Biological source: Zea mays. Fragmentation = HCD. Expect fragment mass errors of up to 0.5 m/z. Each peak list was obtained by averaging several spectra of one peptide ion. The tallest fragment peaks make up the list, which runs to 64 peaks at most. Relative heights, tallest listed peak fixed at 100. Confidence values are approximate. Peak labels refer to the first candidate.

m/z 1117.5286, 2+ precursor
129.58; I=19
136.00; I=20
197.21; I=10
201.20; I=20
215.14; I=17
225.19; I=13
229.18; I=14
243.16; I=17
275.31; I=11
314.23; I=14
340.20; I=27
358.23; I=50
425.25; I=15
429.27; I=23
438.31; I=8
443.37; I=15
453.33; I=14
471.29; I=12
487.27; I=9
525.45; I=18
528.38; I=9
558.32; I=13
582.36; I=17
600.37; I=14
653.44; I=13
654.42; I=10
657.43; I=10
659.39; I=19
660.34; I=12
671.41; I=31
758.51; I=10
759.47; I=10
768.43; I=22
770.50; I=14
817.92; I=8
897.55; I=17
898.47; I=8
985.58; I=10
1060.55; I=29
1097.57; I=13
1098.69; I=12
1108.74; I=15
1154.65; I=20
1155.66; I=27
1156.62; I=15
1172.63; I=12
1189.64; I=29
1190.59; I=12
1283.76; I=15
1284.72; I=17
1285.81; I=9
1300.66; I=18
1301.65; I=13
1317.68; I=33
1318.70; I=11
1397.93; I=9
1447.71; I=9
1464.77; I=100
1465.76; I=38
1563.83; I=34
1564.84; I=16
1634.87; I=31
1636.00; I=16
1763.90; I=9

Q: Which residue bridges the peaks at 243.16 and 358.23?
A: A gap of 115.07 fits aspartate (D), residue mass 115.03.

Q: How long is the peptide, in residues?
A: It has 18 residues.

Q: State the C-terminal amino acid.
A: Lysine (K).

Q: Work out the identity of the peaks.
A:
ion	m/z
y2 +KK	275.31
y3 +Y	438.31
y4 +S	525.45
y5 +E	654.42
y6 +N	768.43
y7 +E	897.55
y8 +Y	1060.55
y9 +E	1189.64
y10 +Q	1317.68
y10++	659.39
y11 +F	1464.77
y12 +V	1563.83
y13 +A	1634.87
y13++	817.92
y14 +E	1763.90
b2 +EL	243.16
b3 +D	358.23
b4 +L	471.29
b5 +E	600.37
b6 +A	671.41
b7 +V	770.50
y9-NH3	1172.63
y10-NH3	1300.66
y11-NH3	1447.71
b2-H2O	225.19
b3-H2O	340.20
b4-H2O	453.33
b5-H2O	582.36
b6-H2O	653.44
a2	215.14
a4	443.37
precursor-H2O++	1108.74
y7 iso1	898.47
y9 iso1	1190.59
y10-NH3 iso1	1301.65
y10 iso1	1318.70
y11 iso1	1465.76
y12 iso1	1564.84
y13 iso1	1636.00

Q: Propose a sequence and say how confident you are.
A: ELDLEAVFQEYENESYKK
Match probability: 99%

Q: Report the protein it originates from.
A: Farnesyl pyrophosphate synthase (FPS, P49353), residues 304 to 321.